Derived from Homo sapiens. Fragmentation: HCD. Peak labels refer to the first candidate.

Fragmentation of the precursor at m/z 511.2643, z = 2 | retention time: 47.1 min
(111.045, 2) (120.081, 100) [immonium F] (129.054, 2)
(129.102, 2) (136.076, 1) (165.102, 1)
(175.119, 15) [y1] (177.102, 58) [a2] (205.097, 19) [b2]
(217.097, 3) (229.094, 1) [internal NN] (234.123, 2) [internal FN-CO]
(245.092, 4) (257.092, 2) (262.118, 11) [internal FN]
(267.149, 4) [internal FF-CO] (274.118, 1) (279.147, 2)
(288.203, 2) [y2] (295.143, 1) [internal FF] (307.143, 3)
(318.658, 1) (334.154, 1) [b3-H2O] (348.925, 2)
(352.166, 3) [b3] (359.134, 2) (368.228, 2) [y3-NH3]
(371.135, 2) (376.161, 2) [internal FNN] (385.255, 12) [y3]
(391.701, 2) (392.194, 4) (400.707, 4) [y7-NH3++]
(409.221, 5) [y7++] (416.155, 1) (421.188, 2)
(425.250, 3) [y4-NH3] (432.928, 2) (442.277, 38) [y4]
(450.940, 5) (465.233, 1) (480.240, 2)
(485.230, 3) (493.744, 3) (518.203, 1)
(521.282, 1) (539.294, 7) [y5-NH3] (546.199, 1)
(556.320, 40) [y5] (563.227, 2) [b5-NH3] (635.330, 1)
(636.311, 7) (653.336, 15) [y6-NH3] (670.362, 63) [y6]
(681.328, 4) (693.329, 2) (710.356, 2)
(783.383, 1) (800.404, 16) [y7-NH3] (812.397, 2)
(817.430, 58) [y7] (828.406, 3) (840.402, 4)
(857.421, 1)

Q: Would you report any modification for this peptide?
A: No, nothing to report.

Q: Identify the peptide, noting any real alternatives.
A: GFFNNGPLR (confidence 99%)